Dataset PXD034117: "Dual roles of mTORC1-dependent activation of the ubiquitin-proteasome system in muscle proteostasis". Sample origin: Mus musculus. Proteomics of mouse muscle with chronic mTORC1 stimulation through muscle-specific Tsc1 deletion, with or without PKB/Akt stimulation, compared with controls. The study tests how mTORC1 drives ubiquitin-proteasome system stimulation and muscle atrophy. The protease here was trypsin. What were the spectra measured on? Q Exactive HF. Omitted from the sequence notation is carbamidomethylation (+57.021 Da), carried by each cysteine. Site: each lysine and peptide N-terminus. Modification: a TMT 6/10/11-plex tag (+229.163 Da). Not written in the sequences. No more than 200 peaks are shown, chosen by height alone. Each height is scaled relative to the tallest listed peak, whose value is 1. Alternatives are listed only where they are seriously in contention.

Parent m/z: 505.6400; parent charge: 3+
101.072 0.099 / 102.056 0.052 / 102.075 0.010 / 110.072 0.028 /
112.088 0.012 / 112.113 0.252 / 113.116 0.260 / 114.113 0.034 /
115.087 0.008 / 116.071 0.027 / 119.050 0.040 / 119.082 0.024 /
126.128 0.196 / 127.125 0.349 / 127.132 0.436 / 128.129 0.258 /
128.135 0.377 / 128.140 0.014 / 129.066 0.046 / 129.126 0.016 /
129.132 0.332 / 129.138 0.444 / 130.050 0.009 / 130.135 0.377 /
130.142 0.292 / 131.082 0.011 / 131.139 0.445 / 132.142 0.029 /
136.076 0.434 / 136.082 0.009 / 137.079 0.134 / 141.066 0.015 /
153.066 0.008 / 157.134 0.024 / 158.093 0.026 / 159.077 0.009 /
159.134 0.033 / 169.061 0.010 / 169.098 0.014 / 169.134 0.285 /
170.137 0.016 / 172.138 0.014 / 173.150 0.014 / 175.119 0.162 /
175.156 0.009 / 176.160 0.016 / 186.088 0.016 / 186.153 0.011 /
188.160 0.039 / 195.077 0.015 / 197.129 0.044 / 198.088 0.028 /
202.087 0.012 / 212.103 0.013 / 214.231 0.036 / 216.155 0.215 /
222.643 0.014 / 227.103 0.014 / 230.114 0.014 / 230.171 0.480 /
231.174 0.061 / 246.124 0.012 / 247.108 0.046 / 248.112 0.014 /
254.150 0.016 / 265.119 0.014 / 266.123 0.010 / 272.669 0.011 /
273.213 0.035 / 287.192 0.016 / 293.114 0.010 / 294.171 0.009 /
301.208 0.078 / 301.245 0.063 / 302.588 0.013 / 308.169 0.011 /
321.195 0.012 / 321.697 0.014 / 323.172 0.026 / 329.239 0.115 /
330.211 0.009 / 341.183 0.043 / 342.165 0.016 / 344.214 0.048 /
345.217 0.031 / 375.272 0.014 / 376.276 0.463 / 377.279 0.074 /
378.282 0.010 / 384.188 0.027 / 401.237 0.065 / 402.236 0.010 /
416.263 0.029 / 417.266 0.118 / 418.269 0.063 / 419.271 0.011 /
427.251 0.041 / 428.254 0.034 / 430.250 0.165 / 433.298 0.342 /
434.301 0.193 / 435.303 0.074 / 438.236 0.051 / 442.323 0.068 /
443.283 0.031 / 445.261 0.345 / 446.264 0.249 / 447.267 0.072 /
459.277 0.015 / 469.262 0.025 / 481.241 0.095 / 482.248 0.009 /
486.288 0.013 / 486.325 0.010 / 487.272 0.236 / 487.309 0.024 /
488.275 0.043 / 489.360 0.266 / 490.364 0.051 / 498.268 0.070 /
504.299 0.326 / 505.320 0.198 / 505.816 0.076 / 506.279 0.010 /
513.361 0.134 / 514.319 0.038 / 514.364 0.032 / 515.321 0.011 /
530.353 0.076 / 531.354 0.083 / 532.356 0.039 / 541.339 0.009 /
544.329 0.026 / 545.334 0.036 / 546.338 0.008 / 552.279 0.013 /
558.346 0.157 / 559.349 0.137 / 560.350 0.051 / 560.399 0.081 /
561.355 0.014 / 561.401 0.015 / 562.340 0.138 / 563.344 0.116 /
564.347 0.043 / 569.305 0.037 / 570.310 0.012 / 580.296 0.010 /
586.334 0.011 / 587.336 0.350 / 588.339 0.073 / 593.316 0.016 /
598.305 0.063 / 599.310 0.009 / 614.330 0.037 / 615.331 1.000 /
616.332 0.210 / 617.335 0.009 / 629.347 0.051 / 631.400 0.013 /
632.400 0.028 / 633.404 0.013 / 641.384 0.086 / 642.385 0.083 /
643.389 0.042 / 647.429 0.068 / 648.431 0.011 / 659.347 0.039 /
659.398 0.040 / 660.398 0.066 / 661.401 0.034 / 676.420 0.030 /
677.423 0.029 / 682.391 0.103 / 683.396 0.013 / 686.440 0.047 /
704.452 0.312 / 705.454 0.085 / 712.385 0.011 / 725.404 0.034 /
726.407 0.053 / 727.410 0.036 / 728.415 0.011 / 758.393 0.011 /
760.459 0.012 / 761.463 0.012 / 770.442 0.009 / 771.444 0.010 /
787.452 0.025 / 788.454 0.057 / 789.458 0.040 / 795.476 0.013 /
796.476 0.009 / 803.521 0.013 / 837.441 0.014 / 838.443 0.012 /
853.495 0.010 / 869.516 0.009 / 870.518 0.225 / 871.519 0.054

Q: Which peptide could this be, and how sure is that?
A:
1) AEGQPVGSALK - 0.99

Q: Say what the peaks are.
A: 101.072: Imm-Q, 102.056: Imm-E, 102.075: Imm-Q 13C, 126.128: reporter, 127.125: reporter, 127.132: reporter, 128.129: reporter, 128.135: reporter, 128.140: reporter, 129.126: reporter, 129.132: reporter, 129.138: reporter, 130.135: reporter, 130.142: reporter, 131.139: reporter, 132.142: reporter 13C, 230.171: cleaved tag, 231.174: cleaved tag 13C, 254.150: internal PVG, 273.213: a1, 301.208: b1, 341.183: internal PVGS, 344.214: y5-NH3++, 376.276: y1, 377.279: y1 13C, 378.282: y1 13C2, 430.250: b2, 459.277: a3, 469.262: b3-H2O, 487.272: b3, 488.275: b3 13C, 489.360: y2, 490.364: y2 13C, 560.399: y3, 561.401: y3 13C, 587.336: a4, 588.339: a4 13C, 598.305: b4-NH3, 599.310: b4-NH3 13C, 615.331: b4, 616.332: b4 13C, 617.335: b4 13C2, 647.429: y4, 648.431: y4 13C, 686.440: y5-H2O, 704.452: y5, 705.454: y5 13C, 712.385: b5, 803.521: y6
Apparently also in the isolation window: GGTLTQYEGK, charge 3, m/z 504.62; its peaks: 433.298: y2, 445.261: b3, 558.346: b4, 562.340: y3, 725.404: y4, 787.452: b6